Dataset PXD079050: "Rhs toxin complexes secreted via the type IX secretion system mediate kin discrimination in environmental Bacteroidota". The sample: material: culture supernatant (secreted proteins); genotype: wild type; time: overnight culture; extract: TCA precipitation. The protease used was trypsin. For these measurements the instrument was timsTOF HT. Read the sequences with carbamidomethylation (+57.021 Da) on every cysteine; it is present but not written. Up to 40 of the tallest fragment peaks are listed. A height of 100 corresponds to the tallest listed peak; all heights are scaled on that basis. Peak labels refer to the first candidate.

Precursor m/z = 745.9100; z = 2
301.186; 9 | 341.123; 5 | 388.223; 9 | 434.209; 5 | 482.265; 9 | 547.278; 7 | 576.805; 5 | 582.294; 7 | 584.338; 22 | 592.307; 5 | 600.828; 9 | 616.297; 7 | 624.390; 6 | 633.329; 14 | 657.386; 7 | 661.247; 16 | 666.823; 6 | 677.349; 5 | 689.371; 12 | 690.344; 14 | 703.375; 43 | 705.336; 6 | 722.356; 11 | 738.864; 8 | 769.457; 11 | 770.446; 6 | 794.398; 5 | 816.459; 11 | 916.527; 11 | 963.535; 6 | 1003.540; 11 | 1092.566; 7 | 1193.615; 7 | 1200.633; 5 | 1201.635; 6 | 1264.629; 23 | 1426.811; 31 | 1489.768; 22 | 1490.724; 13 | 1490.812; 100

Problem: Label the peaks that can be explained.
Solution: {"301.186": "y3 +PGK", "388.223": "y4 +S", "584.338": "y6 +PV", "769.457": "y8 +GK", "916.527": "y9 +F", "1003.540": "y10 +S", "1264.629": "y12 +NM(+15.99)", "689.371": "y13++ +L", "722.356": "b6", "1200.633": "y12-CH4SO", "705.336": "b6-NH3", "1490.812": "prec", "1201.635": "y12-CH4SO iso1"}

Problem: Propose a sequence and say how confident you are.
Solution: ILNM(+15.99)SFGKPVSPGK (secure)

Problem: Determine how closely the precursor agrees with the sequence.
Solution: The error is +6.1 ppm, given a calculated m/z of 745.9054.

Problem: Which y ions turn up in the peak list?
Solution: y3, y4, y6, y8, y9, y10, y12 and y13.

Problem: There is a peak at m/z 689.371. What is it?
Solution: That peak, m/z 689.371, is y13++: the last 13 residues (LNMSFGKPVSPGK), charge 2+.

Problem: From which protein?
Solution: Peptidase S8 (D1632_14605, A0A3M7L7S0), residues 358 to 371 (not unique: other genes encoding it, 1).